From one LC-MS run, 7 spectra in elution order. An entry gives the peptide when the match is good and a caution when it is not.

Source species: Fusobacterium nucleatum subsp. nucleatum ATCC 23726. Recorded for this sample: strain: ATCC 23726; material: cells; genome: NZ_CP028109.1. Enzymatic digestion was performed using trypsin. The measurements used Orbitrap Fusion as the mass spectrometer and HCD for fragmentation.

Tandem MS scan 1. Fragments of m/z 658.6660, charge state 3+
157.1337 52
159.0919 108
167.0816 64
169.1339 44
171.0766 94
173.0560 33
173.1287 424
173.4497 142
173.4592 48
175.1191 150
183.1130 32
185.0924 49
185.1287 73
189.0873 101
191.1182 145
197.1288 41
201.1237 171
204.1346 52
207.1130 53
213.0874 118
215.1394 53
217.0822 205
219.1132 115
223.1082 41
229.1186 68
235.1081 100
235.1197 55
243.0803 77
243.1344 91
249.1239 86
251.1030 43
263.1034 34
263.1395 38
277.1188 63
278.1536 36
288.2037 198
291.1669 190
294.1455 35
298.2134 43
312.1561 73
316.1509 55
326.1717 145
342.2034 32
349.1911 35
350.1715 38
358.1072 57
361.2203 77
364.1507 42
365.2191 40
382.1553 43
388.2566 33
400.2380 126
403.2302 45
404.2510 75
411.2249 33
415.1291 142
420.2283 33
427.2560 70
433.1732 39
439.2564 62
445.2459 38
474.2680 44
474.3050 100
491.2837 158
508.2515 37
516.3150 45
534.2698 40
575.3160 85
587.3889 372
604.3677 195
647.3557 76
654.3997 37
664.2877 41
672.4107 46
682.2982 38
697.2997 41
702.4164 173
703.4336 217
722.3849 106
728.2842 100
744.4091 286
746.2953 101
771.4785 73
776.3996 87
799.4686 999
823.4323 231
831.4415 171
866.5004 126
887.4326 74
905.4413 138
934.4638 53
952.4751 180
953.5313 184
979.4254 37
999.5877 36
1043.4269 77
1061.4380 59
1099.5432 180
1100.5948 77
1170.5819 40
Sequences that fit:
- SLDPHM[+15.9949]YNSIPDLLVSR selected as M+1 (firm, 98%)
Mods: oxidation on M6; Taxon: Fusobacterium nucleatum; Measured neutral mass: 1972.976 Da (M+1 peak); Order not fixed by the main ion series: S1-L2, P4-M6, Y7-N8, V15-S16
Peak annotations:
173.1287	a(2)
175.1191	y(1)
183.1130	b(2)-H2O
201.1237	b(2)
316.1509	b(3)
326.1717	int(LDP)
342.2034	int(DLL)
361.2203	y(3)
382.1553	int(PHM[+15.9949])
400.2380	y(7)++
439.2564	int(IPDL)
474.3050	y(4)
587.3889	y(5)
697.2997	b(6)
702.4164	y(6)
746.2953	int(PHM[+15.9949]YNS)
799.4686	y(7)
999.5877	y(9)
1043.4269	b(9)-H2O
1061.4380	b(9)

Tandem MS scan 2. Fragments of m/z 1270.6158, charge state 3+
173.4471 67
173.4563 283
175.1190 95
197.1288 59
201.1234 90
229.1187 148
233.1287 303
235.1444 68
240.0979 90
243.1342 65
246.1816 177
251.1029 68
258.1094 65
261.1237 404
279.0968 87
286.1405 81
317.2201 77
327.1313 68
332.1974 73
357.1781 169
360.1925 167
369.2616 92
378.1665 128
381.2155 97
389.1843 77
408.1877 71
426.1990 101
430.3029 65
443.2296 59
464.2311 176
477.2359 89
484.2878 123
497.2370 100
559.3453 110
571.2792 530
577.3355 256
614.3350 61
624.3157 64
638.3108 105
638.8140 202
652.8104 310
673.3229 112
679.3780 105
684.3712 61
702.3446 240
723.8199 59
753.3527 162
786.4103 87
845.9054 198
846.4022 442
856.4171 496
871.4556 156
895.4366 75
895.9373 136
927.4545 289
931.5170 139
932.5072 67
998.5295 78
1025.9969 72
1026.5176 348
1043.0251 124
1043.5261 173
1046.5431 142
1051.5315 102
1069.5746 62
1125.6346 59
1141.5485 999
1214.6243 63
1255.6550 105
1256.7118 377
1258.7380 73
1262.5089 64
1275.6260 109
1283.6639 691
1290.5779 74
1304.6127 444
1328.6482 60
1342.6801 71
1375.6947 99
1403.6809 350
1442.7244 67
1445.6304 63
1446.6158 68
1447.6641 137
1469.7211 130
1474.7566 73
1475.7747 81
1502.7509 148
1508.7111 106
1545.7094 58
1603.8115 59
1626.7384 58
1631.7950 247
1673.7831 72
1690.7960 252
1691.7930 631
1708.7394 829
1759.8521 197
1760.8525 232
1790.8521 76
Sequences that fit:
- VIRDEAGDAVDYVVEQPYVPFGN[+0.9840]NDDRTDELAVK (good, 95%)
Mods: deamidation on N23; Taxon: Fusobacterium nucleatum; Measured neutral mass: 3808.826 Da; Order not fixed by the main ion series: V1-R3, E5-A6, G7-D8, P17-Y18, P20-F21, G22-N23, N24-D25, R27-D29, V33-K34
Peak annotations:
197.1288	int(VP)
201.1234	int(VE-CO)
229.1187	int(VE)
233.1287	int(PY-CO)
240.0979	int(EQ-H2O)
243.1342	int(EL)
246.1816	y(2)
251.1029	int(DY-CO)
258.1094	int(EQ)
261.1237	int(PY)
279.0968	int(DY)
286.1405	int(DAV)
317.2201	y(3)
357.1781	int(VEQ)
360.1925	int(PYV)
369.2616	b(3)
378.1665	int(VDY)
389.1843	int(QPY)
430.3029	y(4)
464.2311	b(9)++
477.2359	int(VDYV)
484.2878	b(4)
559.3453	y(5)
571.2792	b(11)++
638.3108	y(11)++
652.8104	b(12)++
684.3712	b(6)
702.3446	b(13)++
846.4022	y(15)++
856.4171	b(8)
895.9373	y(16)++
927.4545	b(9)
931.5170	y(8)
998.5295	a(10)
1025.9969	y(18)++
1026.5176	b(10)
1046.5431	y(9)
1141.5485	b(11)
1275.6260	y(11)
1304.6127	b(12)
1375.6947	a(13)
1403.6809	b(13)
1447.6641	y(13)
1474.7566	a(14)
1502.7509	b(14)
1631.7950	b(15)
1673.7831	y(15)-H2O
1691.7930	y(15)
1759.8521	b(16)
1760.8525	b(16) isotope
1790.8521	y(16)

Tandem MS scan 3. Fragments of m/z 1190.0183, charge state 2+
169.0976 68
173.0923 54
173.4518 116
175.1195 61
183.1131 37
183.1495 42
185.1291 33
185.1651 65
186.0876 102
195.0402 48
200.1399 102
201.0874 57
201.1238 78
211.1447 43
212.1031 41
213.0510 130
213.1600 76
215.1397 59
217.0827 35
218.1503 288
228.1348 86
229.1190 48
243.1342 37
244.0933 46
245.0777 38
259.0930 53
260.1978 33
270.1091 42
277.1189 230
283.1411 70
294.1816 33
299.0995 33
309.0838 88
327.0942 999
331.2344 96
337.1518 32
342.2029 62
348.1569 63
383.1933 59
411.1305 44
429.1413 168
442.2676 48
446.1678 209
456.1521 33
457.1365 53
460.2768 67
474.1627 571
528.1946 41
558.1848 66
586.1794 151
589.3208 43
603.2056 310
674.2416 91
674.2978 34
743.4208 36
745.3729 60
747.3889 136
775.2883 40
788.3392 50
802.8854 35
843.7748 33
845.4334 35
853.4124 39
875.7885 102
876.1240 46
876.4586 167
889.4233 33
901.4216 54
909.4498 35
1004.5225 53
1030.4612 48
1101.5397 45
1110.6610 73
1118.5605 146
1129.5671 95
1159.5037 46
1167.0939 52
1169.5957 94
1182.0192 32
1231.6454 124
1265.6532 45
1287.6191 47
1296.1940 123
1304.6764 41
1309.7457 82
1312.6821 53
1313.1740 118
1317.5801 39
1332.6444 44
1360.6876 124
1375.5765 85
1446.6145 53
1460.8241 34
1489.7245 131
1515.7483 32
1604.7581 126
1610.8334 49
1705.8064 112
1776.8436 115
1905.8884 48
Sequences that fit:
- DN[-17.0265]NFEATDEELNQRMEEIAK (fair, 65%)
- DNN[-17.0265]FEATDEELNQRMEEIAK (speculative, 5%)
These differ only in where the modification sits.
Measured neutral mass: 2378.022 Da
Peak annotations (best match):
173.0923	int(AT)
185.1291	int(IA)
195.0402	b(2)-H2O
200.1399	y(2)-H2O
201.0874	int(EA)
201.1238	y(2)-NH3
213.0510	b(2)
215.1397	int(EL-CO)
217.0827	int(TD)
218.1503	y(2)
228.1348	int(LN)
243.1342	int(EL)
245.0777	int(DE)
259.0930	int(EE)
277.1189	int(FE)
299.0995	a(3)
309.0838	b(3)-H2O
327.0942	b(3)
331.2344	y(3)
348.1569	int(FEA)
442.2676	y(4)-H2O
446.1678	a(4)
456.1521	b(4)-H2O
457.1365	b(4)-NH3
460.2768	y(4)
474.1627	b(4)
586.1794	b(5)-NH3
589.3208	y(5)
603.2056	b(5)
674.2416	b(6)
745.3729	y(12)++
775.2883	b(7)
802.8854	y(13)++
853.4124	y(14)++
876.4586	y(7)
1004.5225	y(8)
1101.5397	y(9)-NH3
1118.5605	y(9)
1231.6454	y(10)
1360.6876	y(11)
1489.7245	y(12)
1604.7581	y(13)
1705.8064	y(14)
1776.8436	y(15)
1905.8884	y(16)

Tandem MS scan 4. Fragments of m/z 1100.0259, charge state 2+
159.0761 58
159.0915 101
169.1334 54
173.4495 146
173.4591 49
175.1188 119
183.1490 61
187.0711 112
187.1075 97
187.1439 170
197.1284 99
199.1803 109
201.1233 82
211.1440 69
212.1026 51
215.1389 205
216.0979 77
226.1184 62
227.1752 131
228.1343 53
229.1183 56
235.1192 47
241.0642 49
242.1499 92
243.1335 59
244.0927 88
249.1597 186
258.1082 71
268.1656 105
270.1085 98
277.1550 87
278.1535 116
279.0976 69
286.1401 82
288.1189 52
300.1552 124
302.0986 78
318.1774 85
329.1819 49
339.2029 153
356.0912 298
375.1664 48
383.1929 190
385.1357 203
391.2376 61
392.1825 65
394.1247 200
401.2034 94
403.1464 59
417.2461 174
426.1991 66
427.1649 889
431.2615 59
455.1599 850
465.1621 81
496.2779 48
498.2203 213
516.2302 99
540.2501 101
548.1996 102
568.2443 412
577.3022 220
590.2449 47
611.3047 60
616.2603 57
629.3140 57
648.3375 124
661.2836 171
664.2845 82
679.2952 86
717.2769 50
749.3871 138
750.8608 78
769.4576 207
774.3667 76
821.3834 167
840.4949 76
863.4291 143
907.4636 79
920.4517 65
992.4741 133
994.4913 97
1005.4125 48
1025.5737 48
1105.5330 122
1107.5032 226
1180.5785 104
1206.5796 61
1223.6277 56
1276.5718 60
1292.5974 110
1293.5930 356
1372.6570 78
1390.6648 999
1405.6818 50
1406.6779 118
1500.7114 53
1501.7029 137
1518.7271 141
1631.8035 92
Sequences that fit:
- C[+39.9949]PDVIIQPSTGGAVGMTDLER (fair, 75%)
Measured neutral mass: 2198.037 Da
Peak annotations:
175.1188	y(1)
216.0979	int(TGG)
228.1343	int(GAV)
241.0642	b(2)
286.1401	int(PST)
339.2029	int(IQP)
356.0912	b(3)
417.2461	y(3)
427.1649	a(4)
455.1599	b(4)
540.2501	a(5)
568.2443	b(5)
750.8608	y(15)-H2O++
821.3834	y(7)
920.4517	y(8)
1105.5330	y(11)
1206.5796	y(12)
1372.6570	y(14)-H2O
1390.6648	y(14)
1500.7114	y(15)-H2O
1501.7029	y(15)-NH3
1518.7271	y(15)
1631.8035	y(16)

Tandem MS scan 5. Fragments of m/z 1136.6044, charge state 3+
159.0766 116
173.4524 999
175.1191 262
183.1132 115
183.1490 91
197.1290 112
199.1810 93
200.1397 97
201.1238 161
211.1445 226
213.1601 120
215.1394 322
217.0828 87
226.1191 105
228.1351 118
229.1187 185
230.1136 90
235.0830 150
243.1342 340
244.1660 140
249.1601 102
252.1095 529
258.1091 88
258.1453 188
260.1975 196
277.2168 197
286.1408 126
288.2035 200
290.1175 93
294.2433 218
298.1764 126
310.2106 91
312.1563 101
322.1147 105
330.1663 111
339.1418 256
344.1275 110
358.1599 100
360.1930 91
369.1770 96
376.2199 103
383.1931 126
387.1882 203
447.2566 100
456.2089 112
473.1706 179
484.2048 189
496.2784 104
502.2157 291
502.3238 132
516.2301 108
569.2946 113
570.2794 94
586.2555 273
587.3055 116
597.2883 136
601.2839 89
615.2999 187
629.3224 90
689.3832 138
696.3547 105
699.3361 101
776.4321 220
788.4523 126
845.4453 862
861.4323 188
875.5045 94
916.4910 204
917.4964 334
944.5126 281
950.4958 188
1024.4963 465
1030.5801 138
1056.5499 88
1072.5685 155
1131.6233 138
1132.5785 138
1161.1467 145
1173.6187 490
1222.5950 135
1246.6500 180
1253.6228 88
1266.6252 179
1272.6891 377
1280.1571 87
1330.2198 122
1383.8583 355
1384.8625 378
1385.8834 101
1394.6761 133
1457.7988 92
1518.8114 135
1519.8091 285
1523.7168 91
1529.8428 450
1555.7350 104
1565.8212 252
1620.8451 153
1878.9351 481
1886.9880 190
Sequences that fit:
- DINIAFINELAMIFDRIGIDTLEVLEAAGTK selected as M+2 (tentative, 55%)
- DIN[+0.9840]IAFINELAMIFDRIGIDTLEVLEAAGTK selected as M+1 (speculative, 20%)
- DINIAFIN[+0.9840]ELAMIFDRIGIDTLEVLEAAGTK selected as M+1 (speculative, 15%)
Deamidation and a 13C precursor both add about 1 Da.
Taxon: Fusobacterium nucleatum; Measured neutral mass: 3406.791 Da (M+2 peak)
Peak annotations (best match):
201.1238	a(2)
229.1187	b(2)
376.2199	y(4)
447.2566	y(5)
689.3832	y(7)
788.4523	y(8)
917.4964	y(9)
1030.5801	y(10)
1131.6233	y(11)
1246.6500	y(12)
1529.8428	y(15)

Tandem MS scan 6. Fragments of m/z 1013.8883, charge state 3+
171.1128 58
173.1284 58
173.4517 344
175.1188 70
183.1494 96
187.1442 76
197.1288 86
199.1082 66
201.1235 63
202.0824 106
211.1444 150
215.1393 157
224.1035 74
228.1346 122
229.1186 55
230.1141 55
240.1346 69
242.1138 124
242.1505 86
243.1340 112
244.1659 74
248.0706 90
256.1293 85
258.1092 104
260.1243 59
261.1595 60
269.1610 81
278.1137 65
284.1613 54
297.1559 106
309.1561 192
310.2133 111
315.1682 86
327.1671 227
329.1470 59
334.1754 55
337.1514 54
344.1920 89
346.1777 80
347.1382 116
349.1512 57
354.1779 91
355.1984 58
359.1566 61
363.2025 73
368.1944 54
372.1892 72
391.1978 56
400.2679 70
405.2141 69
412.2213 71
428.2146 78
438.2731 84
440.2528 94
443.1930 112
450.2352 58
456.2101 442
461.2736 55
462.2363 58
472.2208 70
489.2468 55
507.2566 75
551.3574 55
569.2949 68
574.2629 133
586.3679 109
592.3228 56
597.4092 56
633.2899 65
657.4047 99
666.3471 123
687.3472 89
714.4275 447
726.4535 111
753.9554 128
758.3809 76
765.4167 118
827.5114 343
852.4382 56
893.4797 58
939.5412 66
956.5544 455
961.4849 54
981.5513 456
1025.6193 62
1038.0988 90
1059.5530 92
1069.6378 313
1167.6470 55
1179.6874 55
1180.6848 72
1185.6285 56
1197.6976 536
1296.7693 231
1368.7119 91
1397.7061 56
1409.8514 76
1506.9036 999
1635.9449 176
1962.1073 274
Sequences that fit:
- GGSLGYGIASTLPTQEPIVQIELGASVRPK selected as M+1 (firm, 99%)
Mods: none; Taxon: Fusobacterium nucleatum; Measured neutral mass: 3038.643 Da (M+1 peak); Order not fixed by the main ion series: G1-S3, Y6-I8, A9-T11, P13-Q15, S26-V27, P29-K30
Peak annotations:
171.1128	int(LG)
173.1284	int(SL-CO)
183.1494	int(LP-CO)
187.1442	int(TL-CO)
197.1288	int(TL-H2O)
199.1082	int(PT)
201.1235	int(SL)
202.0824	b(3)
211.1444	int(LP)
215.1393	int(TL)
228.1346	int(VQ)
230.1141	int(TQ)
242.1138	int(AST-H2O)
242.1505	int(QI)
243.1340	int(IE)
244.1659	y(2)
258.1092	int(QE)
260.1243	int(AST)
278.1137	int(GYG)
297.1559	b(4)-H2O
309.1561	int(PTQ-H2O)
310.2133	int(PIV)
315.1682	b(4)
327.1671	int(PTQ)
334.1754	int(LGY)
344.1920	a(5)
354.1779	b(5)-H2O
359.1566	int(TQE)
372.1892	b(5)
391.1978	int(LGYG)
400.2679	y(3)
405.2141	int(YGIA)
438.2731	int(PIVQ)
440.2528	int(LPTQ)
456.2101	int(PTQE)
551.3574	int(PIVQI)
574.2629	b(7)-H2O
586.3679	y(5)
657.4047	y(6)
666.3471	int(PTQEPI)
687.3472	b(8)-H2O
714.4275	y(7)
753.9554	y(14)++
758.3809	b(9)-H2O
827.5114	y(8)
956.5544	y(9)
981.5513	y(18)++
1038.0988	y(19)++
1059.5530	b(12)-H2O
1069.6378	y(10)
1167.6470	y(22)++
1179.6874	y(11)-H2O
1180.6848	y(11)-H2O isotope
1197.6976	y(11)
1296.7693	y(12)
1409.8514	y(13)
1506.9036	y(14)
1635.9449	y(15)
1962.1073	y(18)

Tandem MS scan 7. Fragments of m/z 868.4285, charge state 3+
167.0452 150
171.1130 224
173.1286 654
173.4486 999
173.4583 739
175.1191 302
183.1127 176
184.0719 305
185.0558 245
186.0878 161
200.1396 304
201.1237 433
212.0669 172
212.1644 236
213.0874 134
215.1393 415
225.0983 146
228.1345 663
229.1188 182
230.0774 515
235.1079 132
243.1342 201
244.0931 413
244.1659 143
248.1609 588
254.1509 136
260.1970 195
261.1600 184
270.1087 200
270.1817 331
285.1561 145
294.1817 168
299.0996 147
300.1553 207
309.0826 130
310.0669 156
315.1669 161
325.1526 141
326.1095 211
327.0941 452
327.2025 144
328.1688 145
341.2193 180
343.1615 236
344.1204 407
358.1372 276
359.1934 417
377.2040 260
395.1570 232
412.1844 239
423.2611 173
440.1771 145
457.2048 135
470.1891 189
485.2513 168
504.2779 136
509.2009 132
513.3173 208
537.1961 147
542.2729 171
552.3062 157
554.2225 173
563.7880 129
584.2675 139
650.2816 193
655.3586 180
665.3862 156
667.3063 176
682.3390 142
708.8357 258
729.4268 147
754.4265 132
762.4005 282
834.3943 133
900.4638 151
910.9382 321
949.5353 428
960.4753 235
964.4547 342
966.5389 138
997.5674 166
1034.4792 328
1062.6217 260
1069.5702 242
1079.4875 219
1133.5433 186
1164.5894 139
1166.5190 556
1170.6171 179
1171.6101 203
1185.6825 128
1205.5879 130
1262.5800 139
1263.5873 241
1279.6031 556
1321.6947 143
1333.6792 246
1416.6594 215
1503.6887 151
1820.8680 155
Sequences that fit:
- NN[+0.9840]NLNLVGIFSHLSDSDGNTIETK (fair, 75%)
- N[+0.9840]NNLNLVGIFSHLSDSDGNTIETK (speculative, 15%)
- NNN[+0.9840]LNLVGIFSHLSDSDGNTIETK (speculative, 5%)
These differ only in where the modification sits.
Taxon: Fusobacterium nucleatum; Measured neutral mass: 2602.264 Da
Peak annotations (best match):
212.0669	b(2)-H2O
230.0774	b(2)
248.1609	y(2)
270.1817	int(LVG)
326.1095	b(3)-H2O
327.0941	b(3)-NH3
327.2025	int(NLV)
341.2193	int(LNL)
343.1615	int(N[+0.9840]NL)
344.1204	b(3)
359.1934	y(3)-H2O
377.2040	y(3)
440.1771	b(4)-NH3
457.2048	b(4)
485.2513	int(IFSH)
554.2225	b(5)-NH3
667.3063	b(6)-NH3
708.8357	y(13)++
762.4005	y(7)
910.9382	y(17)++
960.4753	y(18)++
964.4547	y(9)
1079.4875	y(10)
1166.5190	y(11)
1262.5800	y(12)-NH3
1279.6031	y(12)
1416.6594	y(13)
1503.6887	y(14)
1820.8680	y(17)